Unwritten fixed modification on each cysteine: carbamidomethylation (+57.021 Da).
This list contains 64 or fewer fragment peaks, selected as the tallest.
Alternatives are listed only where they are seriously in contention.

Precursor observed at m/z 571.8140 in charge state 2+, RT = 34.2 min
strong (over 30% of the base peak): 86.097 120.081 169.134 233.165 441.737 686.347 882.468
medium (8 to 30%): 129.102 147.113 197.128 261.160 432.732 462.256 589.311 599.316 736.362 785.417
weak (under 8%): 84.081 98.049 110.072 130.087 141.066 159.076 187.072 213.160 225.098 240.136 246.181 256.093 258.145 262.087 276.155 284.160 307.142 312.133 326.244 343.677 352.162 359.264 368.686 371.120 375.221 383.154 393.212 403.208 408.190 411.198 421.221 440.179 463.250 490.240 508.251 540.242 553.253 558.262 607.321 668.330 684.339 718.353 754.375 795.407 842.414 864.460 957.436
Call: FIPVSHSVEK
Match confidence: 99%
Molecular formula: C53H83N13O15 | Precursor mass error: +0.3 ppm | Cleavages seen: 8 of 9 | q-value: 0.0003 | Source protein: Bent, isoform F (bt, D1YSG0) | Taxon: Drosophila melanogaster | Neutral mass: 1141.613 Da | Residues the ladder does not order: F1-I2
Assigned peaks: y1 147.113, y2 276.155, y3 375.221, y4 462.256, y5 599.316, y6 686.347, y6++ 343.677, y7 785.417, y7++ 393.212, y8 882.468, y8++ 441.737, b2 261.160, y1-H2O 129.102, y1-NH3 130.087, y2-H2O 258.145, y6-H2O 668.330, y8-H2O 864.460, y8-H2O++ 432.732, a2 233.165, int PV-CO 169.134, int PV 197.128, int SH 225.098, int PVS 284.160, int SHS 312.133, int VSHS 411.198, int PVSH 421.221, int PVSHS 508.251, int PVSHSV 607.321, imm(K-NH3) 84.081, imm(L/I) 86.097, imm(H) 110.072, imm(F) 120.081
Probable second peptide in the scan: ADDSAIYTCK/2 at m/z 572.25, with b2 187.072, y2 307.142, y3 408.190, y5 684.339, y7 842.414, y8 957.436

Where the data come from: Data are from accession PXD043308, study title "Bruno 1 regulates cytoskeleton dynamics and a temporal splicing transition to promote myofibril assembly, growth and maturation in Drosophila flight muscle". The sample is from Drosophila melanogaster. Sample details: material: flight muscle. The digestion used trypsin. Acquisition details: instrument Q Exactive HF, fragmentation HCD.